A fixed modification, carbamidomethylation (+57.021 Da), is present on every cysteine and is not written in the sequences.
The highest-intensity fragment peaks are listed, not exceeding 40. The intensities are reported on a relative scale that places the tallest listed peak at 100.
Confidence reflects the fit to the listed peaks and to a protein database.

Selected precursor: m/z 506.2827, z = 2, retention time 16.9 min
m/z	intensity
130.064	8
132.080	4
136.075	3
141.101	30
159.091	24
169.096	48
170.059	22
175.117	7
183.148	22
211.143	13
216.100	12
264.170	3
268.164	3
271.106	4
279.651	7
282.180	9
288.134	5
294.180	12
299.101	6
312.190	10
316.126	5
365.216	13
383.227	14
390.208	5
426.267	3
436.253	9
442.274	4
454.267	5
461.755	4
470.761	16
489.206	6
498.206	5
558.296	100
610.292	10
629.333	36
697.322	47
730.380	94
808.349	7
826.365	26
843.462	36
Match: APITAPAGSAR - confident, 99%
Precursor error: -0.0 ppm; Backbone bonds with an ion: 7 of 10; Neutral mass: 1010.551 Da
Peak assignments: y6 = 558.296 | y8 = 730.380 | b2 = 169.096 | y7 = 629.333 | y9 = 843.462 | a2 = 141.101 | int. PI-CO = 183.148 | y10²⁺ = 470.761 | b4 = 383.227 | b4-H2O = 365.216 | int. PI = 211.143 | int. PIT-H2O = 294.180 | int. PIT = 312.190 | b3 = 282.180 | b5-H2O = 436.253 | y1 = 175.117 | y6²⁺ = 279.651 | b5 = 454.267 | y4 = 390.208 | y10-H2O²⁺ = 461.755 | a5 = 426.267 | b3-H2O = 264.170

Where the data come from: The sample is from Caenorhabditis elegans. Experimental condition: material: embryos; treatment: heat stress (26 °C); extract: GFP-Trap immunoprecipitation. Digest: trypsin. Note that the data were acquired on Orbitrap Exploris 480 with HCD fragmentation.